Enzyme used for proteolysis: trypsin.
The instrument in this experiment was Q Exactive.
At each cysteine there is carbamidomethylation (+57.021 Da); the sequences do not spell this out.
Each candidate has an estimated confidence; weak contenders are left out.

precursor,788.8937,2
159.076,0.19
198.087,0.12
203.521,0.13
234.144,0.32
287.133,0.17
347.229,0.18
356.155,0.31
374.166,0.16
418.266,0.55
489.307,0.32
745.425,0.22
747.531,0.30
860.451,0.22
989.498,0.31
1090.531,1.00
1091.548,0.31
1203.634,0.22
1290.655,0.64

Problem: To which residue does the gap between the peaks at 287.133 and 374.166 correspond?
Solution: The difference is 87.033, which corresponds to serine (S), residue mass 87.032.

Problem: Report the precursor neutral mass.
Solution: That works out to 1575.773 Da: (m/z − 1.00728) × 2.

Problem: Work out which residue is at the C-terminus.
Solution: Residue: lysine (K).

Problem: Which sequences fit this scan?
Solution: SAQSLTEDQQAALSK (confident)

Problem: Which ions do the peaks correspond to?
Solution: 159.076 b2, 234.144 y2, 287.133 b3, 347.229 y3, 356.155 b4-H2O, 374.166 b4, 418.266 y4, 489.307 y5, 745.425 y7, 860.451 y8, 989.498 y9, 1090.531 y10, 1203.634 y11, 1290.655 y12

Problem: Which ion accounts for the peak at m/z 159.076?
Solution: m/z: 159.076 | Ion: b2 | Description: the first 2 residues (SA), charge 1+

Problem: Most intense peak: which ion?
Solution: What appears at m/z 1090.531 is y10, namely the last 10 residues (TEDQQAALSK), charge 1+.

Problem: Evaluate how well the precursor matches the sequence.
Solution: m/z (calc) = 788.8943; error = -0.7 ppm.

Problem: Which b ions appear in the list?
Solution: b2, b3 and b4.